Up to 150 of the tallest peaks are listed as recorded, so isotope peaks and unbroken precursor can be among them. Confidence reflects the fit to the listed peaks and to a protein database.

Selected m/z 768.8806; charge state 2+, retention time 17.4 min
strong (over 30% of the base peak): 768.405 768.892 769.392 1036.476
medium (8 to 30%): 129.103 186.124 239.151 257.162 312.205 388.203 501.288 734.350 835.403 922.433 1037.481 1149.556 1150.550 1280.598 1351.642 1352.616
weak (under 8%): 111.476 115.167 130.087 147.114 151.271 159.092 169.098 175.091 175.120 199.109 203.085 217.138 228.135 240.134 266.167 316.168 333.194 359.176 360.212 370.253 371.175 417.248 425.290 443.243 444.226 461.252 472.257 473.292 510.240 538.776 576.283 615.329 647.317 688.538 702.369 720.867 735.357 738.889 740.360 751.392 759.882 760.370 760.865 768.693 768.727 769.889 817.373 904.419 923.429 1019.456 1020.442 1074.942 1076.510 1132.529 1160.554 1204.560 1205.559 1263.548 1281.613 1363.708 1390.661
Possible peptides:
1. GKAMINSTSADQWK | 0.99
Modifications: none
Bond coverage: 13 of 13
Precursor neutral mass: 1535.747 Da
Order not shown by the fragments: none
Annotated peaks:
- 129.103: y1-H2O
- 130.087: y1-NH3
- 147.114: y1
- 159.092: imm. W
- 169.098: b2-NH3
- 175.091: AM-CO internal
- 186.124: b2
- 203.085: AM internal
- 228.135: IN internal
- 239.151: b3-H2O
- 240.134: b3-NH3
- 257.162: b3
- 316.168: y2-NH3
- 333.194: y2
- 359.176: MIN internal
- 371.175: b4-NH3
- 388.203: b4
- 443.243: y3-H2O
- 444.226: y3-NH3
- 461.252: y3
- 473.292: a5
- 501.288: b5
- 576.283: y4
- 615.329: b6
- 647.317: y5
- 702.369: b7
- 734.350: y6
- 735.357: y6 13C
- 740.360: y13^2
- 759.882: p-H2O^2
- 760.370: p-NH3^2
- 760.865: p-NH3^2 13C
- 835.403: y7
- 904.419: y8-H2O
- 922.433: y8
- 923.429: y8 13C
- 1019.456: y9-NH3
- 1036.476: y9
- 1037.481: y9 13C
- 1076.510: b11
- 1132.529: y10-NH3
- 1149.556: y10
- 1150.550: y10 13C
- 1204.560: b12
- 1205.559: b12 13C
- 1280.598: y11
- 1351.642: y12
- 1390.661: b13

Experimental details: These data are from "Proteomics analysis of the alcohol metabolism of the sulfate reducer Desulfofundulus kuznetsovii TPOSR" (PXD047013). Species of origin: Desulfofundulus sp. TPOSR. Sample details: strain: TPOSR (DSM 110707); genome: GCF_011393055.1; material: cells; treatment: lactate (20 mM) as electron donor; time: mid-exponential phase. Digestion protease: trypsin. Instrument and fragmentation method: Orbitrap Exploris 480, HCD.